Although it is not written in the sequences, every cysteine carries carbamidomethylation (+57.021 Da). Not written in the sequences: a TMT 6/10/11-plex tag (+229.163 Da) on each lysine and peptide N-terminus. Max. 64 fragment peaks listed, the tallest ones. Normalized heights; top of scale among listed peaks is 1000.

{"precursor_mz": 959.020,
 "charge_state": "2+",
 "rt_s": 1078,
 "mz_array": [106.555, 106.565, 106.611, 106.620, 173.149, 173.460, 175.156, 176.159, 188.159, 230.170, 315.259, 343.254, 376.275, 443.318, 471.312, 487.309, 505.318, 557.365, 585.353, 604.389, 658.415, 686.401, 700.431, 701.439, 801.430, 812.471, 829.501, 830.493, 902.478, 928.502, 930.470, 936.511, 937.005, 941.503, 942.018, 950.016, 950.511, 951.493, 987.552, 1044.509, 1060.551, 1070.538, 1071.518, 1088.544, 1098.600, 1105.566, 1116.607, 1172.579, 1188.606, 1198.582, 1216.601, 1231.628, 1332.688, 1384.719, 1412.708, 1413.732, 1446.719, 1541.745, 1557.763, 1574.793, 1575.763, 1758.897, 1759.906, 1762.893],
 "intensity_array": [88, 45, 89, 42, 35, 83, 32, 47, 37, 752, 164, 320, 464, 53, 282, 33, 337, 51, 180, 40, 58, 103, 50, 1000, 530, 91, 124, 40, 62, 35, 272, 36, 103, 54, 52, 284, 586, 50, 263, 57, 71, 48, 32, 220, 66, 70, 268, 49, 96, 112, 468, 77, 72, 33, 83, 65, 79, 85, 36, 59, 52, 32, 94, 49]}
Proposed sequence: LQNTDEGTQPVEK [confident, 99%]
PTMs: only the fixed ones
Calculated mass: 1916.0257 Da
Explained intensity: 85%
Bond coverage: 11 of 12
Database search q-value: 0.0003
Order taken from the database: G7-T8
Interpreted peaks: tag ion 230.170; a(1)+ 315.259; b(1)+ 343.254; y(1)+ 376.275; a(2)+ 443.318; b(2)+ 471.312; y(2)-H2O+ 487.309; y(2)+ 505.318; a(3)+ 557.365; b(3)+ 585.353; y(3)+ 604.389; b(4)+ 686.401; y(4)+ 701.439; b(5)+ 801.430; y(5)-NH3+ 812.471; y(5)+ 829.501; a(6)+ 902.478; b(6)+ 930.470; p-H2O++ 950.016; p-NH3++ 950.511; y(7)+ 987.552; a(8)+ 1060.551; b(8)-H2O+ 1070.538; b(8)-NH3+ 1071.518; b(8)+ 1088.544; y(8)-H2O+ 1098.600; y(8)+ 1116.607; a(9)+ 1188.606; b(9)-H2O+ 1198.582; b(9)+ 1216.601; y(9)+ 1231.628; y(10)+ 1332.688; a(11)+ 1384.719; b(11)+ 1412.708; y(11)+ 1446.719; b(12)+ 1541.745; y(12)-NH3+ 1557.763; y(12)+ 1574.793

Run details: The biological material was derived from Arabidopsis thaliana. The sample: material: seedling. The proteins underwent trypsin digestion. The instrument in this experiment was Q Exactive; ions were fragmented by HCD.